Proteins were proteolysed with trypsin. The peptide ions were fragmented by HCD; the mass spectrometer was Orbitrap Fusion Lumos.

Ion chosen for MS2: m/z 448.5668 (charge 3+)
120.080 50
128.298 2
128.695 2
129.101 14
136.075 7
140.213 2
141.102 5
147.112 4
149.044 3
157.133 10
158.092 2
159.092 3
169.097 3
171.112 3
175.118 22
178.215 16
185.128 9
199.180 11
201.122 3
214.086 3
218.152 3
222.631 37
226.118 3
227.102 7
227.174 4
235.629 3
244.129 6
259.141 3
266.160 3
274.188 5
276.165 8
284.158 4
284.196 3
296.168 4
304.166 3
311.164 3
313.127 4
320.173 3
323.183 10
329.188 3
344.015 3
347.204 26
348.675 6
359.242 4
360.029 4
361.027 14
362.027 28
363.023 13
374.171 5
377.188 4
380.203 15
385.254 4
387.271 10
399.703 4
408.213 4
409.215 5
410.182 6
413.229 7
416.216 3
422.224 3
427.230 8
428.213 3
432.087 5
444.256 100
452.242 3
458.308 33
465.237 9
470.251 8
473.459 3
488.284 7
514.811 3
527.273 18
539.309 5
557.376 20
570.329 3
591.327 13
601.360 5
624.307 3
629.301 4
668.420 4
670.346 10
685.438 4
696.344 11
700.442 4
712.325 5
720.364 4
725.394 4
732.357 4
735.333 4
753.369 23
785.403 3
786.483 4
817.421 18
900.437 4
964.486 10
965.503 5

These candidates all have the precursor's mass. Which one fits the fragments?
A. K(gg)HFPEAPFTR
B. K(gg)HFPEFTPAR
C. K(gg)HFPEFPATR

Option C. For the b and y ions, the match counts are 12 for A, 14 for B and 16 for C.

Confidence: confident, 99%
Peak annotations: y1 (175.118) | y2 (276.165) | y3 (347.204) | y4 (444.256) | y4++ (222.631) | y5 (591.327) | y5++ (296.168) | y6 (720.364) | y7 (817.421) | y7++ (409.215) | y8 (964.486) | b2 (380.203) | b3 (527.273) | b5 (753.369) | b5++ (377.188) | b6 (900.437) | y1-NH3 (158.092) | y2-NH3 (259.141) | y3-H2O (329.188) | y4-NH3 (427.230) | int. PA-CO (141.102) | int. PA (169.097) | int. PE (227.102) | int. FPE (374.171) | immonium F (120.080)